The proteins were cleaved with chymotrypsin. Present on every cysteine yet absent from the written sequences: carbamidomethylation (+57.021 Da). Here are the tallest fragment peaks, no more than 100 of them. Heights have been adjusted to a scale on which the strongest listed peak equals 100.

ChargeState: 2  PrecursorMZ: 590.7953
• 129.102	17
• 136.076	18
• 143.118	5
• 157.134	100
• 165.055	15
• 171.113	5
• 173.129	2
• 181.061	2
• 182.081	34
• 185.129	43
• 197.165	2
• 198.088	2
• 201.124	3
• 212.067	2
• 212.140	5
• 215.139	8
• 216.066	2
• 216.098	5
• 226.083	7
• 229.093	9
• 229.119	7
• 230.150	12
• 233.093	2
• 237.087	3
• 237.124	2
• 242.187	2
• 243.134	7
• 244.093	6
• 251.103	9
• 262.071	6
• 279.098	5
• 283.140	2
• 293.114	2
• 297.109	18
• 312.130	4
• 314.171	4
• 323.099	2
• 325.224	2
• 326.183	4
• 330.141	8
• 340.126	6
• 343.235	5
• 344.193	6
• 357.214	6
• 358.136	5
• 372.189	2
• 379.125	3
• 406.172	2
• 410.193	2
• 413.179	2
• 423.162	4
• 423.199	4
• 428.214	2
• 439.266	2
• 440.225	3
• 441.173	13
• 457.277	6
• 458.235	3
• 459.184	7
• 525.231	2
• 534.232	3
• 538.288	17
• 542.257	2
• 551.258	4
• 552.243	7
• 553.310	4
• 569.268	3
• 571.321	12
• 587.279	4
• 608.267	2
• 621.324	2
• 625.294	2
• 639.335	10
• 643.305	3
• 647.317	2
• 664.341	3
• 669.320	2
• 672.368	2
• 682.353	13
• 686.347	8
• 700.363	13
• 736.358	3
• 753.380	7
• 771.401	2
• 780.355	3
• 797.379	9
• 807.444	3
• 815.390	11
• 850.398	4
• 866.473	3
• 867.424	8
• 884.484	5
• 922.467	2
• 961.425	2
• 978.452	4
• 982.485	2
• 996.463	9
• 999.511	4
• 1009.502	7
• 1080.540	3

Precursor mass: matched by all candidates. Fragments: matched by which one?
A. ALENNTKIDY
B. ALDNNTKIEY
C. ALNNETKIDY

It's A: ALENNTKIDY. b and y ions matched in the spectrum: 16 for A, 4 for B and 12 for C.

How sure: 99%
Peak assignments:
136.076 imm. Y
157.134 a2
182.081 y1
185.129 b2
198.088 internal NT-H2O
201.124 internal ID-CO
212.140 internal TK-H2O
215.139 internal LE-CO
216.098 internal NT
226.083 internal EN-H2O
229.093 internal NN
229.119 internal ID
230.150 internal TK
242.187 internal KI
243.134 internal LE
244.093 internal EN
279.098 y2-H2O
297.109 y2
312.130 internal NNT-H2O
314.171 b3
325.224 internal TKI-H2O
326.183 internal NTK-H2O
330.141 internal NNT
340.126 internal ENN-H2O
343.235 internal TKI
344.193 internal NTK
357.214 internal KID
358.136 internal ENN
410.193 y3
428.214 b4
457.277 internal NTKI
458.235 internal NNTK
459.184 internal ENNT
525.231 b5-NH3
538.288 y4
542.257 b5
621.324 y5-H2O
625.294 b6-H2O
639.335 y5
643.305 b6
736.358 y6-NH3
753.380 y6
771.401 b7
850.398 y7-NH3
866.473 b8-H2O
867.424 y7
884.484 b8
978.452 y8-H2O
982.485 b9-NH3
996.463 y8
999.511 b9